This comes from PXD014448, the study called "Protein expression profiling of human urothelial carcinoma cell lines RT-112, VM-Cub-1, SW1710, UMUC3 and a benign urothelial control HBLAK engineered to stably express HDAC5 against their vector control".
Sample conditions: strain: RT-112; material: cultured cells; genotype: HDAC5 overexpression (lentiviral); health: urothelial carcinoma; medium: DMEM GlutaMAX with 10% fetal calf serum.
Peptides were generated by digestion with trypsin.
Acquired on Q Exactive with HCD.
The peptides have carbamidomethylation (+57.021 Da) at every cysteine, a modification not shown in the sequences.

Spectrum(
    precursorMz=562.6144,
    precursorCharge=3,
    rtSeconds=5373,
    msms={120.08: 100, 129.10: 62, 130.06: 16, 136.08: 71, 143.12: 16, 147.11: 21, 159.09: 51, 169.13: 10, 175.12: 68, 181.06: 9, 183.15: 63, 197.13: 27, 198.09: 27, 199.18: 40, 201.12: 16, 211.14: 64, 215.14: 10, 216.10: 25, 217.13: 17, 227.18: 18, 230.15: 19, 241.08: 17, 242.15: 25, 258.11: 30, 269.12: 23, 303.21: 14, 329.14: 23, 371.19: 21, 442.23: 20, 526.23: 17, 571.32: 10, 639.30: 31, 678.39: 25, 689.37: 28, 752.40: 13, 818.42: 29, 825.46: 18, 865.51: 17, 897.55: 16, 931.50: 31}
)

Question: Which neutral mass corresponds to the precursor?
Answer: The value is 1684.821 Da, the product of (m/z − 1.00728) and 3.

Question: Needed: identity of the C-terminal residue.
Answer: R, that is, arginine.

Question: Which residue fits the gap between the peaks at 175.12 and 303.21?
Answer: Measured gap 128.09 versus residue mass 128.09: a match to lysine (K).

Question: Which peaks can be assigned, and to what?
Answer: imm(W) (159.09); y1 (175.12); a2 (216.10); y2 (303.21); y9 2+ (571.32); y5 (689.37); y7 (931.50)

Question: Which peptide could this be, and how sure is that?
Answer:
1. NEWDPIIEWAEKR [0.99]

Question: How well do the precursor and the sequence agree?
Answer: Calc. m/z 562.6142, error +0.3 ppm.

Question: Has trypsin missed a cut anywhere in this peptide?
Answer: Missed after K12; count 1.

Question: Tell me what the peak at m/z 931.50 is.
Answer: Identity of m/z 931.50: y7 - the last 7 residues (IEWAEKR), charge 1+.